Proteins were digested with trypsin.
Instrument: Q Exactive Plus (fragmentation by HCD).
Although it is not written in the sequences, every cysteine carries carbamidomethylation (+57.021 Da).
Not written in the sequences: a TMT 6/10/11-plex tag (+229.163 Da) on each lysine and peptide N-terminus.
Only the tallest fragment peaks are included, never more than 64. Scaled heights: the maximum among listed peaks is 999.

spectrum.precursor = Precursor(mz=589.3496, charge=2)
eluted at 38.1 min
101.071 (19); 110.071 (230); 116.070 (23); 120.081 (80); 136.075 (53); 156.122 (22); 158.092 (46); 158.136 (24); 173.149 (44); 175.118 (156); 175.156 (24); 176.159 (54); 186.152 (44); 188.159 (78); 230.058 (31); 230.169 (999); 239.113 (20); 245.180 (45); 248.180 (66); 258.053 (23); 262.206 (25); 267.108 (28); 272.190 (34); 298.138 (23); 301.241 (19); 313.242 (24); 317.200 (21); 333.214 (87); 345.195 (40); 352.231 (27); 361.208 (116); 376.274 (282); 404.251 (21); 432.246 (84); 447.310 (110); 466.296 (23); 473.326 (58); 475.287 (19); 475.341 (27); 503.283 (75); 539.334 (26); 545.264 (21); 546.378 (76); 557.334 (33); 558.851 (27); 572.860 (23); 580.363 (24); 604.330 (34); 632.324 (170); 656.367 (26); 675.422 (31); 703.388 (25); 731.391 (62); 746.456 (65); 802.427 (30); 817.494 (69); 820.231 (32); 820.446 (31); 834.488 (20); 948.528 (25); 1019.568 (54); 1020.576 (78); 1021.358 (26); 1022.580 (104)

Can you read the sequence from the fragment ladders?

Precursor: m/z 589.3496; charge: 2+; neutral mass: 1176.685 Da.

y-ion series, C-terminus onward, starting at 19.018 (water plus a proton):
y1 376.274: +357.256 = K(+229.16)
y2 447.310: +71.036 = A
y3 546.378: +99.068 = V
y4 675.422: +129.044 = E
y5 746.456: +71.034 = A
y6 817.494: +71.038 = A
Difference between MH+ and the last y ion: 360.20 = M with the terminal +229.16

Reading the b ions from the N-terminus, with a proton (1.007) as the start:
b1 361.208: +360.201 = M with the terminal +229.16
b2 432.246: +71.038 = A
b3 503.283: +71.037 = A
b4 632.324: +129.041 = E
b5 731.391: +99.067 = V
b6 802.427: +71.036 = A
From the last b ion to the whole peptide (MH+, less water): 357.25 = K(+229.16)

The match is MAAEVAK (calculated mass 1176.694 Da).

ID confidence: high, 99%
Labelled peaks: 230.17 is intact tag, 333.21 is a1+, 361.21 is b1+, 376.27 is y1+, 404.25 is a2+, 432.25 is b2+, 447.31 is y2+, 475.29 is a3+, 503.28 is b3+, 546.38 is y3+, 604.33 is a4+, 632.32 is b4+, 675.42 is y4+, 731.39 is b5+, 746.46 is y5+, 802.43 is b6+, 817.49 is y6+